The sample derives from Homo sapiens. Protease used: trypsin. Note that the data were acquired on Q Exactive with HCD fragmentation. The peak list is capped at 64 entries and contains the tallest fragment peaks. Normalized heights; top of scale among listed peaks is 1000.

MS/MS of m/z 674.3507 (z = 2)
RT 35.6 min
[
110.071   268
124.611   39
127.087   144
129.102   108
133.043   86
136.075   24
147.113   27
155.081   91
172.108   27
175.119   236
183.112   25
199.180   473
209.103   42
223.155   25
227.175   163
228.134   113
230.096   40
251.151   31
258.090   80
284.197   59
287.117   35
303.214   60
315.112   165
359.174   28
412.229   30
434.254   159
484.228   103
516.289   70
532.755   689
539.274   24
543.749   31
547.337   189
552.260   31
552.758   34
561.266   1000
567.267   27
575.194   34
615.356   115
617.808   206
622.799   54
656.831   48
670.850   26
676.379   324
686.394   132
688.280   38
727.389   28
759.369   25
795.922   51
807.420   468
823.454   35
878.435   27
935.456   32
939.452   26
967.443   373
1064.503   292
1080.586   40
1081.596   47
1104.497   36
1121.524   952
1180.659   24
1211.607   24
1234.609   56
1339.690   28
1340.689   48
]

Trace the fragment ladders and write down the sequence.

Precursor neutral mass is 1346.687 Da (m/z 674.3507, charge state 2+).

y series, read from the C-terminus, starting from water plus a proton (19.018):
y1 175.119: +156.101 = R
y2 303.214: +128.095 = K
y3 434.254: +131.040 = M
y4 547.337: +113.083 = L/I
y5 676.379: +129.042 = E
y6 807.420: +131.041 = M
y7 967.443: +160.023 = C(+57.02)
y8 1064.503: +97.060 = P
y9 1121.524: +57.021 = G
y10 1234.609: +113.085 = L/I
Interval from the last y ion to the full peptide (MH+): 113.09 = L/I

b series | from N-terminus | start H+ (1.007):
b2 227.175: +226.168 = tentatively L/I + L/I
b3 284.197: +57.022 = G

Result: LLGPC[+57.0215]MEIMKR, 1346.687 Da (calculated). The mass differences alone cannot distinguish L from I.

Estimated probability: 99%
Identified fragments: 127.087: internal GP-CO; 133.043: immonium C(cam); 155.081: internal GP; 175.119: y1; 199.180: a2; 227.175: b2; 230.096: internal PC[+57.0215]-CO; 258.090: internal PC[+57.0215]; 284.197: b3; 303.214: y2; 315.112: internal GPC[+57.0215]; 434.254: y3; 484.228: y7++; 532.755: y8++; 547.337: y4; 552.260: y9-H2O++; 552.758: y9-NH3++; 561.266: y9++; 617.808: y10++; 676.379: y5; 807.420: y6; 967.443: y7; 1064.503: y8; 1104.497: y9-NH3; 1121.524: y9; 1234.609: y10